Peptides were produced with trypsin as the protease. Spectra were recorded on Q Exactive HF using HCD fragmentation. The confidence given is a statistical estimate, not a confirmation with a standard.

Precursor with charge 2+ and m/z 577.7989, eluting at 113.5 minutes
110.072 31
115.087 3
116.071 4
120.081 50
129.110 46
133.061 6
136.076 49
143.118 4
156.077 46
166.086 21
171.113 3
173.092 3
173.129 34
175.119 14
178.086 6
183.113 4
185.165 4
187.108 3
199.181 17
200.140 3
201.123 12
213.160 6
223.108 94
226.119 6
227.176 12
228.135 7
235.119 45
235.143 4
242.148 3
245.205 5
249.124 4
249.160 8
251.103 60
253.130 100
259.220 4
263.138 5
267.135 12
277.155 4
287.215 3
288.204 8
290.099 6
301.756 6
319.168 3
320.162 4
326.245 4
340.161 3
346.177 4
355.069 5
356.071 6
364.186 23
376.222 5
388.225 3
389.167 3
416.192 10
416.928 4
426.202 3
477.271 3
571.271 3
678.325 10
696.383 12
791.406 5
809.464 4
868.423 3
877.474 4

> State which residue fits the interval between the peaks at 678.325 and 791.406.
The separation is 113.081, consistent with leucine or isoleucine (L/I) at residue mass 113.084.

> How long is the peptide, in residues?
Peptide length = 9 residues.

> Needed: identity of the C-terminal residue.
Histidine, symbol H.

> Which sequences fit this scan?
  SYLLVYYPH (0.98)

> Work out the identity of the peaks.
110.072 is H immonium, 136.076 is Y immonium, 156.077 is y_1, 185.165 is int LV-CO, 199.181 is int LL-CO, 213.160 is int LV, 223.108 is a_2, 227.176 is int LL, 235.119 is y_2-H2O, 235.143 is int VY-CO, 249.160 is int YL-CO, 251.103 is b_2, 253.130 is y_2, 263.138 is int VY, 277.155 is int YL, 326.245 is int LLV, 346.177 is b_3-H2O, 364.186 is b_3, 376.222 is int LVY, 416.192 is y_3, 426.202 is int VYY, 477.271 is b_4, 678.325 is y_5, 791.406 is y_6

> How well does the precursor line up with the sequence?
m/z calculated: 577.7977. Resulting error: +2.1 ppm.